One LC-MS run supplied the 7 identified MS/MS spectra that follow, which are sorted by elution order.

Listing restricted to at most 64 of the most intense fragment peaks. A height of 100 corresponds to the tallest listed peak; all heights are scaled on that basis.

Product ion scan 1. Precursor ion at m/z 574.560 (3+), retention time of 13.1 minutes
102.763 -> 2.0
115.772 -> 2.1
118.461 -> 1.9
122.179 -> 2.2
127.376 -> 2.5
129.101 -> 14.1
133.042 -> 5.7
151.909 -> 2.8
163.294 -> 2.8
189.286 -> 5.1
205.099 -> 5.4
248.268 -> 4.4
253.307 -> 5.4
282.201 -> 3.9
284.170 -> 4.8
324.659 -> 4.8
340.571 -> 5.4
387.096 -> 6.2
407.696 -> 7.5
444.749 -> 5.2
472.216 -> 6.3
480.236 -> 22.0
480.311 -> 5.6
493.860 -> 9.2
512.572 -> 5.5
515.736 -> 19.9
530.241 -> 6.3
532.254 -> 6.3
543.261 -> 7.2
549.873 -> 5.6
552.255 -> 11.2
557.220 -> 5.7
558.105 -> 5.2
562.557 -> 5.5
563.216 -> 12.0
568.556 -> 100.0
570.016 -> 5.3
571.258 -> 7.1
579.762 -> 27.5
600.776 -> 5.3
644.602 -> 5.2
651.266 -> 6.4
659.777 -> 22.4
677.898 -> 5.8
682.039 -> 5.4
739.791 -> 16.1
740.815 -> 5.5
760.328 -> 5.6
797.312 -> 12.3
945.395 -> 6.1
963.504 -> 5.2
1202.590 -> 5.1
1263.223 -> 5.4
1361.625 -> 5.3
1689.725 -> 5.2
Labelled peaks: y5²⁺ at 407.696, y6²⁺ at 472.216, y7²⁺ at 515.736, y8²⁺ at 579.762, y9²⁺ at 659.777, y10²⁺ at 739.791, y11²⁺ at 797.312, y9-NH3²⁺ at 651.266, b3-NH3 at 387.096, p-H2O³⁺ at 568.556, immonium C(cam) at 133.042
Best match: QDC(cam)C(cam)QSEWHC(cam)RR (0.99)
Modifications: carbamidomethylation on C3, carbamidomethylation on C4 and carbamidomethylation on C10 | Order taken from the database: W8-R12

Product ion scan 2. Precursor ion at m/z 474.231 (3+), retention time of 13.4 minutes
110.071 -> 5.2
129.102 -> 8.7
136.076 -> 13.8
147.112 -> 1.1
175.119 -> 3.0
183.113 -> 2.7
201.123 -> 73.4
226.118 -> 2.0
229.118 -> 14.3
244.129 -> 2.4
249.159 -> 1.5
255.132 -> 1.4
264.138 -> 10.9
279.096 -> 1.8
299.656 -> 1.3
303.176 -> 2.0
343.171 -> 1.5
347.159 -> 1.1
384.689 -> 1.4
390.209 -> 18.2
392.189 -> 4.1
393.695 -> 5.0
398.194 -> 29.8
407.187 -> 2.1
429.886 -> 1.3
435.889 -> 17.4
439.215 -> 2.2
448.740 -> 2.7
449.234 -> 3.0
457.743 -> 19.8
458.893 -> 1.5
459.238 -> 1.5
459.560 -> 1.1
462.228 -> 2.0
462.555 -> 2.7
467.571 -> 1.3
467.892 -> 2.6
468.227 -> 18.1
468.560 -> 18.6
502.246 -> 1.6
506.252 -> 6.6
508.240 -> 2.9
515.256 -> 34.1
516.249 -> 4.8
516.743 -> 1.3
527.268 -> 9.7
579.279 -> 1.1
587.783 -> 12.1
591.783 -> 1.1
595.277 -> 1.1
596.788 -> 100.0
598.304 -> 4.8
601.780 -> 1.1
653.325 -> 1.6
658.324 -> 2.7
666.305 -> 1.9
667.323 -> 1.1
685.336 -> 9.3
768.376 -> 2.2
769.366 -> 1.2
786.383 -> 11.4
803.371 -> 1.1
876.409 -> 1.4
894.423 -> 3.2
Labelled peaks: y1 at 175.119, y2 at 303.176, y3 at 390.209, y4 at 527.268, y4²⁺ at 264.138, y5 at 598.304, y5²⁺ at 299.656, y6 at 685.336, y6²⁺ at 343.171, y7 at 786.383, y7²⁺ at 393.695, y8²⁺ at 457.743, y9²⁺ at 515.256, y10²⁺ at 596.788, y10³⁺ at 398.194, y11²⁺ at 653.325, y11³⁺ at 435.889, b2 at 229.118, b8 at 894.423, y4-H2O²⁺ at 255.132, y6-H2O at 667.323, y7-H2O at 768.376, y7-H2O²⁺ at 384.689, y8-H2O²⁺ at 448.740, y8-NH3²⁺ at 449.234, y9-H2O²⁺ at 506.252, y10-H2O²⁺ at 587.783, b8-H2O at 876.409, a2 at 201.123, p-H2O³⁺ at 468.227, p-NH3³⁺ at 468.560, DK internal at 244.129, YD internal at 279.096, YDKT internal at 508.240, immonium H at 110.071, immonium Y at 136.076
Best match: DLYDKTSAHSQR (0.99)
Modifications: none | Order taken from the database: none

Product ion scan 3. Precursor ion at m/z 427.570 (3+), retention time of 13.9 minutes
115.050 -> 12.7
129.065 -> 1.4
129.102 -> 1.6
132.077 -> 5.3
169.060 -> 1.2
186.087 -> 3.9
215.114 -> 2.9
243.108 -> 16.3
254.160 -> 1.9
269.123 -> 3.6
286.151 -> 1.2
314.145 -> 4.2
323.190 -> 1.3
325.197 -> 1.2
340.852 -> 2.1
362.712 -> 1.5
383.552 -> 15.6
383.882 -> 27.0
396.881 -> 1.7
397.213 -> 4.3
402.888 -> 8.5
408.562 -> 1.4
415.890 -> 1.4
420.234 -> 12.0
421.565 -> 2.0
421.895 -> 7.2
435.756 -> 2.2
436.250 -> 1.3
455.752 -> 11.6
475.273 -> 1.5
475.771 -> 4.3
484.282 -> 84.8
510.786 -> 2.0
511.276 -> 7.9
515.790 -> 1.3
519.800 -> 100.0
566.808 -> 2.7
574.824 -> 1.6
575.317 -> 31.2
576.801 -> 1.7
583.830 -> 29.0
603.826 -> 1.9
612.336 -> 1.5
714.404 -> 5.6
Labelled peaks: y6 at 714.404, y7²⁺ at 435.756, y8²⁺ at 484.282, y9²⁺ at 519.800, y10²⁺ at 583.830, y11²⁺ at 612.336, y11³⁺ at 408.562, b2 at 115.050, b3 at 243.108, b4 at 314.145, y1-H2O at 129.102, y8-NH3²⁺ at 475.771, y10-NH3²⁺ at 575.317, y11-NH3²⁺ at 603.826, a3 at 215.114, a4 at 286.151, p-H2O³⁺ at 421.565, p-NH3³⁺ at 421.895, GA internal at 129.065, GQ internal at 186.087, PR internal at 254.160, APR internal at 325.197
Best match: GGQAPRPGARWK (0.99)
Modifications: none | Order taken from the database: P7-K12

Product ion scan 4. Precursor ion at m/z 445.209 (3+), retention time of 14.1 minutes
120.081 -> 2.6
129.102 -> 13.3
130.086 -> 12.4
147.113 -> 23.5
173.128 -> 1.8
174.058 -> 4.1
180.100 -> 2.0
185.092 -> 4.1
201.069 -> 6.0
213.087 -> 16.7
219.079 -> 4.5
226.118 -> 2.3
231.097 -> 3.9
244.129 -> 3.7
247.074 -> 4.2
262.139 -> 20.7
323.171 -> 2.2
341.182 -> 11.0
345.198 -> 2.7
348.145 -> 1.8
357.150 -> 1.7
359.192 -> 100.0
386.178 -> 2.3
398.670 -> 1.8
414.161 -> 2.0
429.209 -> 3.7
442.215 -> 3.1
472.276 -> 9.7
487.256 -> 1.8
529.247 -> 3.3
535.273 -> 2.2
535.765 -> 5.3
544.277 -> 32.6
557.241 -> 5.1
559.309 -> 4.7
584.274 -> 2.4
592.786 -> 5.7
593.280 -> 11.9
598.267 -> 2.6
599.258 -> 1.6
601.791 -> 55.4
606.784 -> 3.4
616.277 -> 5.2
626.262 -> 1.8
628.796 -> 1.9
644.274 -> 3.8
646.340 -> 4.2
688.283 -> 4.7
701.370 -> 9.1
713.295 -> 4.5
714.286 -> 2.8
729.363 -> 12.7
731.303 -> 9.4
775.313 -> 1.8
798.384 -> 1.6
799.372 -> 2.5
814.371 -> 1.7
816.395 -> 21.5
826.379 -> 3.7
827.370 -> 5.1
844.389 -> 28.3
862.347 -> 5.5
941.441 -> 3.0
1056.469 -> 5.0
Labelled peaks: y1 at 147.113, y2 at 262.139, y3 at 359.192, y3²⁺ at 180.100, y4 at 472.276, y5 at 559.309, y6 at 646.340, y9²⁺ at 487.256, y10²⁺ at 544.277, y11²⁺ at 601.791, b2 at 247.074, b6 at 688.283, b7 at 775.313, b8 at 862.347, y1-H2O at 129.102, y1-NH3 at 130.086, y2-H2O at 244.129, y3-H2O at 341.182, y10-H2O²⁺ at 535.273, y10-NH3²⁺ at 535.765, y11-H2O²⁺ at 592.786, y11-NH3²⁺ at 593.280, a2 at 219.079, PD-CO internal at 185.092, PD internal at 213.087, DNR internal at 386.178, NRGN internal at 442.215
Best match: MDNRGNSSLPDK (0.99)
Modifications: none | Order taken from the database: R4-N6

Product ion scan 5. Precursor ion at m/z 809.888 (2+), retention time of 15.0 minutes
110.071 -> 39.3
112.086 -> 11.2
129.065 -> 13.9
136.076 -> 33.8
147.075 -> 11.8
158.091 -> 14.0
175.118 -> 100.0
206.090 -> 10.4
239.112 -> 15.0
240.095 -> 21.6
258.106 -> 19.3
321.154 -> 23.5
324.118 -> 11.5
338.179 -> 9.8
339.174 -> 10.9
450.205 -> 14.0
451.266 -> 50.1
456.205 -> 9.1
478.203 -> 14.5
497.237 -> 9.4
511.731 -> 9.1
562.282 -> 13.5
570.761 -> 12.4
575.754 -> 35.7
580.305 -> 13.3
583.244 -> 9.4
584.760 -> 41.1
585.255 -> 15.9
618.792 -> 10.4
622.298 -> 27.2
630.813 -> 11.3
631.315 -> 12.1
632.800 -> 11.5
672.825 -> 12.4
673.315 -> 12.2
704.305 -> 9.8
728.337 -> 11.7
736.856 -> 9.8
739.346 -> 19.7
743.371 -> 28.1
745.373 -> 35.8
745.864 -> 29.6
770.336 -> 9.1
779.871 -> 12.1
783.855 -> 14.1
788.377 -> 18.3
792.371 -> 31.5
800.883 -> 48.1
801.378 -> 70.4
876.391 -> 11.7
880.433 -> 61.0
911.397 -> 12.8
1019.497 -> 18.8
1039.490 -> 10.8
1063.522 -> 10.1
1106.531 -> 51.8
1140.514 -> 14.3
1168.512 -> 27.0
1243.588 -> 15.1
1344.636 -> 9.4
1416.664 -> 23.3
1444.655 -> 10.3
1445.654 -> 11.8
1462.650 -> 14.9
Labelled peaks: y1 at 175.118, y2 at 338.179, y3 at 451.266, y4 at 580.305, y5 at 743.371, y6 at 880.433, y8²⁺ at 562.282, y9²⁺ at 630.813, y11²⁺ at 745.373, b2 at 258.106, b5 at 583.244, b6 at 739.346, b7 at 876.391, b8 at 1039.490, b9 at 1168.512, b9²⁺ at 584.760, b11 at 1444.655, y1-NH3 at 158.091, y2-NH3 at 321.154, y7-NH3 at 1019.497, y8-NH3 at 1106.531, y9-NH3 at 1243.588, y9-NH3²⁺ at 622.298, y10-NH3 at 1344.636, y10-NH3²⁺ at 672.825, y11-NH3²⁺ at 736.856, b2-H2O at 240.095, b4-H2O at 478.203, b8-NH3²⁺ at 511.731, b9-H2O²⁺ at 575.754, b10-NH3²⁺ at 632.800, a9 at 1140.514, a11 at 1416.664, p-H2O²⁺ at 800.883, p-NH3²⁺ at 801.378, TH internal at 239.112, immonium H at 110.071, immonium R-NH3 at 112.086, immonium Y at 136.076, y9²⁺ isotope at 631.315, b11 isotope at 1445.654
Best match: EQTHSRHYELYR (0.99)
Modifications: none | Order taken from the database: none

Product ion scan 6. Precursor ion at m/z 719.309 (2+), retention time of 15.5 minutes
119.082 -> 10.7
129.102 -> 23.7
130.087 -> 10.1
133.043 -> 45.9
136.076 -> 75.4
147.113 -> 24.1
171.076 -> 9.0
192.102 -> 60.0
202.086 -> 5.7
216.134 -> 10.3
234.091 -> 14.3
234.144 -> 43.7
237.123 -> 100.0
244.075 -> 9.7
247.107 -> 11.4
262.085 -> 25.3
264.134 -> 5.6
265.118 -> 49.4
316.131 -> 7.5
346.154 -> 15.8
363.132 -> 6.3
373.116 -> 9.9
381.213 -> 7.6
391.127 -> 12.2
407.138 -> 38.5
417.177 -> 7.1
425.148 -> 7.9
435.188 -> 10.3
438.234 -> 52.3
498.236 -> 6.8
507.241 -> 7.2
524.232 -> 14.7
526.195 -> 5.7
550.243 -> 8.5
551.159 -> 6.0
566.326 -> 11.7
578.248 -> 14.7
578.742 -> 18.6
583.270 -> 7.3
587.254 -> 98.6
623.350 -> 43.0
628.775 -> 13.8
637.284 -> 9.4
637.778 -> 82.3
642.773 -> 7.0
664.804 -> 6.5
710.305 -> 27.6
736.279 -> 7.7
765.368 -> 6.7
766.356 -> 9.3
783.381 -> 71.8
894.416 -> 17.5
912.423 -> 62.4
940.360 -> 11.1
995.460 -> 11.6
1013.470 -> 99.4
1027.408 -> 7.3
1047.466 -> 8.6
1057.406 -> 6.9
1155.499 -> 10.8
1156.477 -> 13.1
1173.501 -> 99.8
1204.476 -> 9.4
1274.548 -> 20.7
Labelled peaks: y1 at 147.113, y2 at 234.144, y3 at 381.213, y4 at 438.234, y5 at 566.326, y6 at 623.350, y7 at 783.381, y8 at 912.423, y9 at 1013.470, y9²⁺ at 507.241, y10 at 1173.501, y10²⁺ at 587.254, y11 at 1274.548, y11²⁺ at 637.778, b2 at 265.118, b3 at 425.148, b4 at 526.195, b9 at 1057.406, b10 at 1204.476, y1-H2O at 129.102, y1-NH3 at 130.087, y2-H2O at 216.134, y7-H2O at 765.368, y7-NH3 at 766.356, y8-H2O at 894.416, y9-H2O at 995.460, y9-H2O²⁺ at 498.236, y10-H2O at 1155.499, y10-NH3 at 1156.477, y10-H2O²⁺ at 578.248, y10-NH3²⁺ at 578.742, y11-H2O²⁺ at 628.775, b2-H2O at 247.107, b3-H2O at 407.138, a2 at 237.123, p-H2O²⁺ at 710.305, TC(cam)-CO internal at 234.091, TC(cam)-H2O internal at 244.075, TC(cam) internal at 262.085, C(cam)GK internal at 346.154, TC(cam)T internal at 363.132, C(cam)TE-H2O internal at 373.116, C(cam)TE internal at 391.127, C(cam)TEC(cam) internal at 551.159, immonium C(cam) at 133.043, immonium Y at 136.076
Best match: YTC(cam)TEC(cam)GKGFSK (0.99)
Modifications: carbamidomethylation on C3 and carbamidomethylation on C6 | Order taken from the database: none

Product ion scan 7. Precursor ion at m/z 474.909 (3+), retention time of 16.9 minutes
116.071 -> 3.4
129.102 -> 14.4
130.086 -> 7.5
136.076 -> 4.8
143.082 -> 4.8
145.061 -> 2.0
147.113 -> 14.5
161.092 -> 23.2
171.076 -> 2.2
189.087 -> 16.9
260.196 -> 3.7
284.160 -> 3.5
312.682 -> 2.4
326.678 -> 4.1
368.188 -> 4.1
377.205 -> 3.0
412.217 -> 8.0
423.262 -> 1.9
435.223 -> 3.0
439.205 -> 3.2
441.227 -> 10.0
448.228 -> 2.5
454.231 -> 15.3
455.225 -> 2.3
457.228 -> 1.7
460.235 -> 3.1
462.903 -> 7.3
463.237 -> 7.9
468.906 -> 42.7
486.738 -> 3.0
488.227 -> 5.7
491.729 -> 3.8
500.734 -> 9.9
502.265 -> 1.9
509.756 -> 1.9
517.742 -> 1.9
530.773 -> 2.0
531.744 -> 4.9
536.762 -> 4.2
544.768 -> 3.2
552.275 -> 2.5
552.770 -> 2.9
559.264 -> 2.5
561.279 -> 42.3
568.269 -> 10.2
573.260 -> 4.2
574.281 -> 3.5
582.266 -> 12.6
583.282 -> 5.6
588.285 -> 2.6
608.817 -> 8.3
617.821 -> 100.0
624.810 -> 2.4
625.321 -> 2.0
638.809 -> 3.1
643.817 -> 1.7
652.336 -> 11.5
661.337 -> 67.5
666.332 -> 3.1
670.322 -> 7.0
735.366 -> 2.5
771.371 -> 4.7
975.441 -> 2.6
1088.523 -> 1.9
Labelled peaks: y1 at 147.113, y2 at 260.196, y3 at 423.262, y5 at 670.322, y6 at 771.371, y9²⁺ at 561.279, y10²⁺ at 617.821, y10³⁺ at 412.217, y11²⁺ at 661.337, y11³⁺ at 441.227, b2 at 189.087, b6²⁺ at 326.678, b7²⁺ at 377.205, b9²⁺ at 500.734, b10²⁺ at 582.266, b11²⁺ at 638.809, y1-H2O at 129.102, y1-NH3 at 130.086, y9-H2O²⁺ at 552.275, y9-NH3²⁺ at 552.770, y10-H2O²⁺ at 608.817, y11-H2O²⁺ at 652.336, b2-H2O at 171.076, b3-H2O at 284.160, b9-H2O²⁺ at 491.729, b10-H2O²⁺ at 573.260, a2 at 161.092, p-H2O³⁺ at 468.906, immonium Y at 136.076
Best match: TSLGRHTSC(cam)YIK (0.99)
Modifications: carbamidomethylation on C9 | Order taken from the database: G4-H6, S8-C9

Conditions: Recorded for this sample: run type: standard. Fragmentation = HCD. Sample: chemically synthesised peptides.